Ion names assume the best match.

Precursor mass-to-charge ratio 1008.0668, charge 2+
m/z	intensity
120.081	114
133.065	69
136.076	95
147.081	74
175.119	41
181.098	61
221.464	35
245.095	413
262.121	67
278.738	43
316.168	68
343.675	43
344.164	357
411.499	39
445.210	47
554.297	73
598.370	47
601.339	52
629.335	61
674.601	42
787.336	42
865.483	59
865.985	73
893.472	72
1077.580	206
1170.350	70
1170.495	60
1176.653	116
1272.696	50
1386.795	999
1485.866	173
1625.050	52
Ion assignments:
175.119 y(1) +R
893.472 y(9)
1077.580 y(11) +AL
1176.653 y(12) +V
1386.795 y(14) +PI
1485.866 y(15) +V
865.483 y(17)++ +PM[Oxidation]
629.335 b(6)
601.339 a(6)
245.095 internal-PM[Oxidation]
344.164 internal-PM[Oxidation]V
554.297 internal-PM[Oxidation]VPI
865.985 y(17)++ isotope
Candidates, best first:
1. TALPM[Oxidation]VPIVALTATASSSIR	90%
Modified residues: oxidation on M5; Elemental formula: C88H155N23O28S; Cleavages seen: 7 of 19; Protein: Bifunctional 3'-5' exonuclease/ATP-dependent helicase WRN (WRN, Q14191); Species: Homo sapiens

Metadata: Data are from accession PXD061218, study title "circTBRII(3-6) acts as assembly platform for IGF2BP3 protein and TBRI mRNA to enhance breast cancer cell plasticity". Biological source: Homo sapiens. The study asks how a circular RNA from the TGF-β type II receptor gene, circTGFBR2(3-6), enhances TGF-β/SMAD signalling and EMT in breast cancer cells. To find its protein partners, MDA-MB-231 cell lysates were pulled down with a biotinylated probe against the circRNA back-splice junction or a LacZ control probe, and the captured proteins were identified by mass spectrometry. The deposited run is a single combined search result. Recorded for this sample: strain: MDA-MB-231; material: cell lysate; extract: RNA pull-down with biotinylated antisense probe, on-bead tryptic digest. The protease here was trypsin. Instrument: Orbitrap Exploris 480 (fragmentation by HCD).